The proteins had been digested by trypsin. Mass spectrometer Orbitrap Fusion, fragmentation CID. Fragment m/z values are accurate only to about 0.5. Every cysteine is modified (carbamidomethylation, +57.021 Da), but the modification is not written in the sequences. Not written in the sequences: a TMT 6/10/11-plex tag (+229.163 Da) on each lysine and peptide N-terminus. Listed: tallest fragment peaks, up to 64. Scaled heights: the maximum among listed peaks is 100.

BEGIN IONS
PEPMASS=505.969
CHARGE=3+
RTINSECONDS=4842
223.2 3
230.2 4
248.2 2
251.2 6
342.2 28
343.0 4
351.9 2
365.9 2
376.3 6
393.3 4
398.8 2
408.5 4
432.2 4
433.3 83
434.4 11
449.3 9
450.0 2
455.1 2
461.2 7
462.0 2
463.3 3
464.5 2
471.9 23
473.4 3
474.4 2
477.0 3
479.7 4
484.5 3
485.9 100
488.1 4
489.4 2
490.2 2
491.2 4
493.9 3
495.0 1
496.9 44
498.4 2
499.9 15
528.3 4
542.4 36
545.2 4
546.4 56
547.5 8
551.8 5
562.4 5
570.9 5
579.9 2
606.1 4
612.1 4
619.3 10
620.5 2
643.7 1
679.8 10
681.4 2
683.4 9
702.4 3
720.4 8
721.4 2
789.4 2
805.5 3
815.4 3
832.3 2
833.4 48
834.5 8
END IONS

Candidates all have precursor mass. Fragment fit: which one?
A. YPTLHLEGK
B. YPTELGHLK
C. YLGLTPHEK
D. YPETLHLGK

YPETLHLGK, option D.

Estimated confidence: near certain
Fragment ions: [(342.2, "y(4)²⁺"), (376.3, "y(1)"), (393.3, "b(1)"), (398.8, "y(5)²⁺"), (433.3, "y(2)"), (434.4, "y(2)+i"), (449.3, "y(6)²⁺"), (485.9, "b(6)²⁺"), (499.9, "precursor-H2O³⁺"), (542.4, "b(7)²⁺"), (546.4, "y(3)"), (547.5, "y(3)+i"), (570.9, "b(8)²⁺"), (619.3, "b(3)"), (620.5, "b(3)+i"), (683.4, "y(4)"), (702.4, "b(4)-H2O"), (720.4, "b(4)"), (721.4, "b(4)+i"), (815.4, "b(5)-H2O"), (833.4, "b(5)"), (834.5, "b(5)+i")]